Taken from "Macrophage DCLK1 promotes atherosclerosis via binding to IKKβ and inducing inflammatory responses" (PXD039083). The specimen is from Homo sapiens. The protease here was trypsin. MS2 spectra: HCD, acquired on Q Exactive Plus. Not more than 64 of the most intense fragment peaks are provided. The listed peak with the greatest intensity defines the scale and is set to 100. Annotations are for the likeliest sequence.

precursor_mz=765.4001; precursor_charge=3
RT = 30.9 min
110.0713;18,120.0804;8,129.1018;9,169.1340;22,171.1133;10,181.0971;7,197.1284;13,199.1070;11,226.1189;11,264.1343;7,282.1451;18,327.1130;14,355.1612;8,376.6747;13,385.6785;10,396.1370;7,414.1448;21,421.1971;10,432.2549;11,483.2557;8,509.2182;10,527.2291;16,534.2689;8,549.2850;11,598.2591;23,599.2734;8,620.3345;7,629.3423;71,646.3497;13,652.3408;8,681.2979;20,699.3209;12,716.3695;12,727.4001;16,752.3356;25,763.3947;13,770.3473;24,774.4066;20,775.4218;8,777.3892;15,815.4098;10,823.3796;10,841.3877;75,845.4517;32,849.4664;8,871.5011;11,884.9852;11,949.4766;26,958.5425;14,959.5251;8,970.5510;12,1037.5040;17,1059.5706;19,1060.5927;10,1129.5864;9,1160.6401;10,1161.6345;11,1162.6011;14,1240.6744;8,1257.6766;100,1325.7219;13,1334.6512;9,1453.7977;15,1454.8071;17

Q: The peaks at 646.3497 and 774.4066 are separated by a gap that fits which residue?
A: The spacing comes out at 128.0569. That corresponds to glutamine (Q), residue mass 128.0586.

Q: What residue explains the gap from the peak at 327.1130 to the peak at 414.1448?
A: The residue mass of serine (S) is 87.0320, which matches the gap of 87.0318.

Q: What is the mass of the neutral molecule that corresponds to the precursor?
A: 2293.178 Da, obtained as 3 × (m/z − 1.00728).

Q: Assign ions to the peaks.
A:
432.2549: y3 +REK
646.3497: y5 +VD
774.4066: y6 +Q
845.4517: y7 +A
958.5425: y8 +L
1059.5706: y9 +T
1160.6401: y10 +T
1257.6766: y11 +P
629.3423: y11^2
1453.7977: y13 +PV
727.4001: y13^2
327.1130: b2 +[Acetyl]-M[Oxidation]H
414.1448: b3 +S
527.2291: b4 +L
598.2591: b5 +A
699.3209: b6 +T
770.3473: b7 +A
385.6785: b7^2
841.3877: b8 +A
421.1971: b8^2
1037.5040: b10 +PV
129.1018: y1-18
1240.6744: y11-17
620.3345: y11-18^2
396.1370: b3-18
509.2182: b4-18
534.2689: b5-64
681.2979: b6-18
752.3356: b7-18
376.6747: b7-18^2
777.3892: b8-64
823.3796: b8-18
716.3695: b14-18^2
169.1340: internal PV-28
171.1133: internal PT-28
181.0971: internal PT-18
197.1284: internal PV
199.1070: internal PT
110.0713: imm H
1161.6345: y10 iso1
1454.8071: y13 iso1

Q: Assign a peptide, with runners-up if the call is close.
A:
1. [Acetyl]-M[Oxidation]HSLATAAPVPTTLAQVDREK, probability 0.99

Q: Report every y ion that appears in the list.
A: y3, y5, y6, y7, y8, y9, y10, y11 and y13.